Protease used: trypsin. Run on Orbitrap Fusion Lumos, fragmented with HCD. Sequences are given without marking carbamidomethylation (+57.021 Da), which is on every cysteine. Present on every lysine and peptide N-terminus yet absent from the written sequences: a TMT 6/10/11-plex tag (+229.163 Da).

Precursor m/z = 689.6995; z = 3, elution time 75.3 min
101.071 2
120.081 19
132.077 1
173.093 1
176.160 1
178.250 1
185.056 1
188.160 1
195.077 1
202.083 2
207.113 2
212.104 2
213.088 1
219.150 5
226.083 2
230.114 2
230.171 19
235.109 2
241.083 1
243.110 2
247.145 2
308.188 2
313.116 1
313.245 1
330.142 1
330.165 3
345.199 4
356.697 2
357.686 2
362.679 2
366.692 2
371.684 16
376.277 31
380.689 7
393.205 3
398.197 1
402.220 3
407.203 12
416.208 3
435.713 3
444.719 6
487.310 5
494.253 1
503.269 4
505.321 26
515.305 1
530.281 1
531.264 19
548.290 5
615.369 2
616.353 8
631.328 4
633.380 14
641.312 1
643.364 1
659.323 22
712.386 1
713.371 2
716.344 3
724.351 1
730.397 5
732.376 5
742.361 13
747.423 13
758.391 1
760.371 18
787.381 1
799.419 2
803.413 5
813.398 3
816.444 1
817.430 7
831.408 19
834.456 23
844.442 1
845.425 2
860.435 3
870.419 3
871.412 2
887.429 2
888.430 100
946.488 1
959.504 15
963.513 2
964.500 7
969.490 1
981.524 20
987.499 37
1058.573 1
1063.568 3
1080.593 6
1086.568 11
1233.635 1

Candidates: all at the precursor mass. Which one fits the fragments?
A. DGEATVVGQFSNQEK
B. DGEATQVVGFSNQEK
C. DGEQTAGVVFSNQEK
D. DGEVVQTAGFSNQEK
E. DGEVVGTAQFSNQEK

C: DGEQTAGVVFSNQEK. b and y ions that find a matching peak: 11 for A, 12 for B, 17 for C, 11 for D and 11 for E.

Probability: 99%
Ion assignments: 101.071 -> imm. Q; 120.081 -> imm. F; 173.093 -> TA internal; 202.083 -> SN internal; 207.113 -> FS-CO internal; 212.104 -> QT-H2O internal; 219.150 -> VF-CO internal; 230.114 -> QT internal; 230.171 -> intact tag; 235.109 -> FS internal; 243.110 -> NQ internal; 247.145 -> VF internal; 308.188 -> y3-H2O++; 330.142 -> SNQ internal; 345.199 -> b1; 376.277 -> y1; 402.220 -> b2; 487.310 -> y2-H2O; 503.269 -> a3; 505.321 -> y2; 531.264 -> b3; 615.369 -> y3-H2O; 616.353 -> y3-NH3; 631.328 -> a4; 633.380 -> y3; 641.312 -> b4-H2O; 659.323 -> b4; 730.397 -> y4-NH3; 732.376 -> a5; 742.361 -> b5-H2O; 747.423 -> y4; 760.371 -> b5; 803.413 -> a6; 813.398 -> b6-H2O; 816.444 -> y5-H2O; 817.430 -> y5-NH3; 831.408 -> b6; 834.456 -> y5; 860.435 -> a7; 870.419 -> b7-H2O; 871.412 -> b7-NH3; 888.430 -> b7; 959.504 -> a8; 963.513 -> y6-H2O; 964.500 -> y6-NH3; 969.490 -> b8-H2O; 981.524 -> y6; 987.499 -> b8; 1058.573 -> a9; 1063.568 -> y7-NH3; 1080.593 -> y7; 1086.568 -> b9; 1233.635 -> b10